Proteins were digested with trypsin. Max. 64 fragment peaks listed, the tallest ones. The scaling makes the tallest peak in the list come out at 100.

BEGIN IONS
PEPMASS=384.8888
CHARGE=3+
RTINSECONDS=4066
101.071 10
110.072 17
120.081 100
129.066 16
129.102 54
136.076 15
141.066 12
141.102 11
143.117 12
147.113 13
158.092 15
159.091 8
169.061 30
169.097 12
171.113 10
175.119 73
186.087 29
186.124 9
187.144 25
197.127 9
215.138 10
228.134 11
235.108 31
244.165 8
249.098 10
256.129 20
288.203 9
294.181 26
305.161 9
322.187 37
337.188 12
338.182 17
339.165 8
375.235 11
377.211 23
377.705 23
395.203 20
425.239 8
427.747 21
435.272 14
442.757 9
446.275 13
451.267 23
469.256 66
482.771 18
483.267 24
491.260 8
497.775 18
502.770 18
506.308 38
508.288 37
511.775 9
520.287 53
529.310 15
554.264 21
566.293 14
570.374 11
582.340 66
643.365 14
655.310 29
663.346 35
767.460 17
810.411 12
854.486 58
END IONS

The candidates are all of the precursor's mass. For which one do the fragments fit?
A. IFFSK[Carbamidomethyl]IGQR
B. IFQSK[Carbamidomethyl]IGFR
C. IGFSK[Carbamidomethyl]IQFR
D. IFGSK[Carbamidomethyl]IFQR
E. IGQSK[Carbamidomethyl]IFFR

E. b and y ions matched: 2 for A, 3 for B, 4 for C, 2 for D and 9 for E.

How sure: very likely
Marked peaks:
imm. F: 120.081
y1: 175.119
y4: 582.340
y3: 469.256
y6: 854.486
y8^2: 520.287
y2: 322.187
internal GQ: 186.087
y7-NH3^2: 483.267
y6^2: 427.747
y7-H2O^2: 482.771
y5: 767.460
y1-NH3: 158.092
internal K[Carbamidomethyl]IF: 446.275
a2: 143.117
imm. Q: 101.071
b2: 171.113
y8-NH3^2: 511.775
y2-NH3: 305.161